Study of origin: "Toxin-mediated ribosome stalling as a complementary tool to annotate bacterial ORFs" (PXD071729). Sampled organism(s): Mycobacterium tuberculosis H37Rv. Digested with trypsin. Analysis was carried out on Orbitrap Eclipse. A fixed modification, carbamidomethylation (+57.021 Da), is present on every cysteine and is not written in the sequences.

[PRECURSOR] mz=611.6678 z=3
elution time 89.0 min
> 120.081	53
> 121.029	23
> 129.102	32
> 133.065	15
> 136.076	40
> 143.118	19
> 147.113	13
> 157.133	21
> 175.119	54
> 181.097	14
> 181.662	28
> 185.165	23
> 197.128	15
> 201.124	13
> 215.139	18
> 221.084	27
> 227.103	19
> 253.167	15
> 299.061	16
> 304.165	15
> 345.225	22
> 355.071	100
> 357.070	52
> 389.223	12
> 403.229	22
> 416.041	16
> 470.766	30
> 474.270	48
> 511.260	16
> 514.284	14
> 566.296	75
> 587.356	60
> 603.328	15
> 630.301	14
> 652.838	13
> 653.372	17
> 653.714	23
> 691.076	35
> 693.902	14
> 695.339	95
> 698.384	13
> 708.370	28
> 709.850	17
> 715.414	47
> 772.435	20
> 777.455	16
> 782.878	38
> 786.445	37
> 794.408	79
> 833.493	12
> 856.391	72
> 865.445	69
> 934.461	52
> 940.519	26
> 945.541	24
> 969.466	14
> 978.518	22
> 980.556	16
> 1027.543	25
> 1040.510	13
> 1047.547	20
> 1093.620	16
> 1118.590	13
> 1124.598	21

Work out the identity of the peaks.
175.119 y1 +R; 345.225 y3 +IG; 474.270 y4 +E; 587.356 y5 +L; 715.414 y6 +Q; 786.445 y7 +A; 304.165 b6++; 708.370 b7 +T; 934.461 b9 +PE; 1047.547 b10 +L; 1118.590 b11 +A; 698.384 y6-NH3; 129.102 a2

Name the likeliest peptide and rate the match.
GVEIHATPELAQLEIGR
Estimated confidence: 0.99

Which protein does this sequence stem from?
Probable acetyltransferase Rv3034c (Rv3034c, O53281), residues 128 to 144.

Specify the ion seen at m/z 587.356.
It is y5 at m/z 587.356: the last 5 residues (LEIGR), charge 1+.

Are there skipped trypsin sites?
Zero missed sites.